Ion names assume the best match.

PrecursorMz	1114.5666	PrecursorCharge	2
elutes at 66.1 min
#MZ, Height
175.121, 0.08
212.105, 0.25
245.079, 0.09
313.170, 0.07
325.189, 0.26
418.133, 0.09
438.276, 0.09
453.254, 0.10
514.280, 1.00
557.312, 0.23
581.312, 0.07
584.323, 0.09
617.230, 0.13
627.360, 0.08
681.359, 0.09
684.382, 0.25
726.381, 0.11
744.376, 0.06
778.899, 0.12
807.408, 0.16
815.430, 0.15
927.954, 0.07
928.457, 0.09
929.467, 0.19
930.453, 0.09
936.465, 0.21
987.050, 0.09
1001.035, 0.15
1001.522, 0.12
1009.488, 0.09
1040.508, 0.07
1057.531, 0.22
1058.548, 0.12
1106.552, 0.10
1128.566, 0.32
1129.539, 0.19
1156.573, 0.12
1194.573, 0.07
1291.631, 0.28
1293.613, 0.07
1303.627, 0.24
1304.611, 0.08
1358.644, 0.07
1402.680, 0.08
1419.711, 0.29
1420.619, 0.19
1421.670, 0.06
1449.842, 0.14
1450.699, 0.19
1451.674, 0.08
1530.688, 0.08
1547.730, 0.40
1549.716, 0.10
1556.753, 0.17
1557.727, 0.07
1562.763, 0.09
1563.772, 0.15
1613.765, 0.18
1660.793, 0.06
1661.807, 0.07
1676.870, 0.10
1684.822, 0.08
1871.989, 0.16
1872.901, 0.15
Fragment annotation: y1 +R (175.12); y4 +PQN (514.28); y5 +L (627.36); y6 +G (684.38); y7 +M (815.43); y8 +N (929.47); y9 +Q (1057.53); y10 +A (1128.57); y11 +Y (1291.63); y13 +QQ (1547.73); y16++ +PNI (936.47); b7 (681.36); y9-NH3 (1040.51); y12-NH3 (1402.68); y16-NH3++ (927.95); PNI internal (325.19); PNIQQY internal (744.38); y16-NH3++ 13C (928.46)
Proposed peptide: AVGEPNIQQYAQNMGLPQNR (0.99)
PTMs: none; Molecular formula: C94H150N30O31S; Calculated monoisotopic mass: 2227.0804 Da; Mass error: +17.2 ppm; Share of listed intensity explained: 41%; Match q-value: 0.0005; Protein match: UDP-N-acetylglucosamine--peptide N-acetylglucosaminyltransferase 110 kDa subunit (OGT, O15294); Organism: Homo sapiens; Neutral mass: 2227.119 Da; Termini: one end was not made by the enzyme; Order taken from the database: A1-E4, P5-I7, P17-N19

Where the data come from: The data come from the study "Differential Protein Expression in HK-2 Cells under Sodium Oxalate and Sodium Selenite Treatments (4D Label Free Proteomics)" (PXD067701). Derived from Homo sapiens. Sample conditions: strain: HK-2; material: cells. Protein digestion was performed with trypsin. Instrument used: Q Exactive. Fragmentation used: HCD.